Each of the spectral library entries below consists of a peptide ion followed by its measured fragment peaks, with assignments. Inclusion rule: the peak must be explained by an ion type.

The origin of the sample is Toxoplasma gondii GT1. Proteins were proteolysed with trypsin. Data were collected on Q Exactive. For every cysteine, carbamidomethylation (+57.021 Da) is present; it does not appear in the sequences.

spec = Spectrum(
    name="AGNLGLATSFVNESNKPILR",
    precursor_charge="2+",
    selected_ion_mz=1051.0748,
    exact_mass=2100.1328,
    masses=[175.119, 228.134, 243.109, 285.156, 288.202, 328.198, 356.194, 396.186, 413.217, 498.343, 509.272, 526.298, 579.325, 580.311, 597.338, 626.435, 681.360, 698.378, 702.393, 740.478, 752.915, 788.431, 827.512, 844.970, 873.476, 930.015, 956.550, 1042.071, 1042.559, 1053.566, 1070.592, 1169.663, 1316.734, 1403.766, 1486.795, 1487.790, 1504.815, 1557.824, 1558.817, 1575.848, 1688.954, 1745.953],
    heights=[22, 6, 35, 7, 8, 16, 10, 21, 14, 67, 46, 14, 8, 33, 12, 11, 11, 6, 5, 7, 7, 10, 33, 7, 18, 7, 15, 9, 25, 7, 60, 48, 49, 66, 7, 11, 100, 10, 13, 94, 17, 37],
    ann=["y1+", "int NL", "b3+", "int GNL", "y2+", "a4+", "b4+", "b5-NH3+", "b5+", "y4+", "b6-NH3+", "b6+", "b7-H2O+", "b7-NH3+", "b7+", "y5+", "b8-NH3+", "b8+", "y12++", "y6+", "y13++", "y14++", "y7+", "y15++", "y16++", "y17++", "y8+", "parent-H2O++", "parent-NH3++", "y9-NH3+", "y9+", "y10+", "y11+", "y12+", "y13-H2O+", "y13-NH3+", "y13+", "y14-H2O+", "y14-NH3+", "y14+", "y15+", "y16+"]
)
How sure: 99%

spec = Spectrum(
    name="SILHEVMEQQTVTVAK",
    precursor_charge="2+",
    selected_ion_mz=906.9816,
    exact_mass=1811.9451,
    masses=[129.102, 130.086, 147.113, 173.129, 183.113, 200.139, 201.123, 218.150, 223.156, 230.114, 251.150, 267.110, 317.218, 380.192, 418.267, 423.272, 451.267, 479.265, 517.333, 552.313, 580.310, 618.383, 639.814, 648.817, 651.381, 679.380, 746.439, 748.875, 750.380, 806.918, 810.426, 874.492, 898.463, 939.463, 1003.546, 1067.520, 1134.581, 1195.573, 1233.652, 1278.612, 1296.631, 1344.679, 1362.696, 1395.696, 1478.732, 1499.741],
    heights=[58, 20, 33, 44, 14, 32, 53, 57, 14, 20, 24, 35, 23, 29, 77, 30, 73, 15, 17, 26, 100, 19, 34, 27, 19, 86, 14, 15, 87, 24, 39, 22, 27, 48, 48, 46, 98, 29, 98, 21, 22, 17, 71, 15, 17, 26],
    ann=["y1-H2O+", "y1-NH3+", "y1+", "a2+", "b2-H2O+", "y2-H2O+", "b2+", "y2+", "int LH-CO", "int QT", "int LH", "int HE", "y3+", "int LHE", "y4+", "a4+", "b4+", "int LHEV", "y5+", "a5+", "b5+", "y6+", "b11-H2O++", "b11++", "a6+", "b6+", "y7+", "b13++", "y13++", "y14++", "b7+", "y8+", "parent-NH3++", "b8+", "y9+", "b9+", "y10+", "b10+", "y11+", "b11-H2O+", "b11+", "y12-H2O+", "y12+", "b12+", "b13-H2O+", "y13+"]
)
How sure: 99%

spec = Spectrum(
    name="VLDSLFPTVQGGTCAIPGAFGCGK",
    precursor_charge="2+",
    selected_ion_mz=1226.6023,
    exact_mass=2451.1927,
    masses=[201.123, 298.139, 316.149, 328.189, 330.181, 348.192, 364.163, 397.205, 415.218, 421.185, 426.234, 463.217, 500.310, 510.290, 528.302, 568.254, 639.289, 647.376, 657.368, 675.368, 696.310, 793.364, 889.422, 906.446, 954.520, 962.943, 977.483, 1137.513, 1295.588, 1352.605, 1462.653, 1463.642, 1475.720, 1480.672, 1579.735, 1760.806, 1777.841, 1924.891],
    heights=[2, 5, 4, 3, 2, 4, 3, 3, 6, 9, 4, 5, 3, 2, 4, 8, 3, 2, 2, 3, 4, 100, 4, 6, 2, 2, 2, 2, 2, 10, 2, 5, 2, 4, 2, 2, 19, 3],
    ann=["int SL", "int LDS-H2O", "int LDS", "b3+", "int SLF-H2O", "int SLF", "y3+", "b4-H2O+", "b4+", "y4+", "int PTVQ", "int DSLF", "a5+", "b5-H2O+", "b5+", "y5+", "y6+", "a6+", "b6-H2O+", "b6+", "y7+", "y8+", "y18++", "y9+", "b9-H2O+", "y19++", "y10+", "y11+", "y13+", "y14+", "y15-H2O+", "y15-NH3+", "b14+", "y15+", "y16+", "y18-NH3+", "y18+", "y19+"]
)
How sure: 99%

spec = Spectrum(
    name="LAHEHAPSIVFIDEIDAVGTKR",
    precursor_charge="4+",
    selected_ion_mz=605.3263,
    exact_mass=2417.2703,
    masses=[175.120, 185.128, 201.123, 229.119, 233.164, 245.077, 261.158, 358.160, 376.184, 413.204, 422.209, 461.284, 469.745, 478.752, 528.287, 552.287, 560.350, 588.290, 601.827, 608.831, 631.398, 659.328, 682.360, 746.417, 825.394, 843.408, 859.499, 956.488, 984.527, 988.542, 1055.552, 1103.567, 1216.654],
    heights=[48, 14, 14, 15, 38, 23, 15, 20, 16, 27, 32, 75, 17, 19, 32, 27, 26, 21, 15, 21, 47, 74, 21, 100, 27, 31, 39, 33, 22, 27, 20, 60, 23],
    ann=["y1+", "b2+", "int SI", "int ID", "int FI-CO", "int DE", "int FI", "int IDE", "int FID", "b8-H2O++", "b8++", "y4+", "b9-H2O++", "b9++", "b10++", "y10++", "y5+", "b5+", "b11++", "y11++", "y6+", "b6+", "y12++", "y7+", "b8-H2O+", "b8+", "y8+", "b9+", "y18++", "y9+", "b10+", "y10+", "y11+"]
)
How sure: 99%

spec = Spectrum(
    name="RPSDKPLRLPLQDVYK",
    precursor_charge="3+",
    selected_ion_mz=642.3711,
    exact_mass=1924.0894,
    masses=[136.076, 147.113, 292.166, 310.175, 409.246, 439.193, 456.220, 475.781, 523.811, 584.319, 636.370, 636.700, 662.385, 701.415, 735.446, 749.928, 750.421, 758.933, 799.953, 808.469, 862.460, 876.009, 885.005, 890.000, 933.531, 1341.773],
    heights=[16, 20, 4, 25, 12, 2, 35, 7, 2, 3, 2, 12, 2, 5, 22, 6, 13, 100, 4, 33, 2, 13, 6, 26, 4, 2],
    ann=["imm Y", "y1+", "y2-H2O+", "y2+", "y3+", "b4-NH3+", "b4+", "b8++", "b9-NH3++", "b5+", "parent-H2O+++", "parent-NH3+++", "y11-H2O++", "b12++", "y12++", "b13-H2O++", "b13-NH3++", "b13++", "b14-NH3++", "b14++", "y7+", "y15-H2O++", "y15++", "b15++", "b8-NH3+", "y11+"]
)
How sure: 99%